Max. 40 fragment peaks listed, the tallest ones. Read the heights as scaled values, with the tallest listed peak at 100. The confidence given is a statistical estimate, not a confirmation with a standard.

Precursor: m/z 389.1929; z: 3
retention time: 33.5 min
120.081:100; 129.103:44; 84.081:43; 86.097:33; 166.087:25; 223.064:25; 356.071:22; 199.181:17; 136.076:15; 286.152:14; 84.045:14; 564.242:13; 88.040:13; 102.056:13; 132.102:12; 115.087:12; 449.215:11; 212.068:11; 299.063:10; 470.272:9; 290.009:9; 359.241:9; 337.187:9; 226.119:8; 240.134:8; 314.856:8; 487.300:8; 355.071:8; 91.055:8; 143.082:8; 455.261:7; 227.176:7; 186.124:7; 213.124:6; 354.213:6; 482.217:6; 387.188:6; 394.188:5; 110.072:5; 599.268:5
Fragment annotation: 86.10 is Imm-L/I; 136.08 is Imm-Y; 286.15 is b2; 84.05 is Imm-E-H2O; 564.24 is b4; 88.04 is Imm-D; 102.06 is Imm-E; 132.10 is y1; 449.22 is b3; 470.27 is y4-NH3; 359.24 is y3; 487.30 is y4; 482.22 is b7(2+)
Leading candidate: REYDDQRAL 99%
Calculated mass: 1164.5523 Da | Explained intensity: 28% | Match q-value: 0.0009 | Organism: Homo sapiens | Order not shown by the fragments: R1-E2

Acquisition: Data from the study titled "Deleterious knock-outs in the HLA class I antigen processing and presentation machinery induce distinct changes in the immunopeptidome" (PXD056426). Species of origin: Homo sapiens. Sample details: strain: HAP1; material: cultured cells; extract: HLA class I immunopeptides (W6/32 immunoprecipitation). Digestion: none; peptides measured without protease treatment. Which instrument and fragmentation? Q Exactive HF and HCD.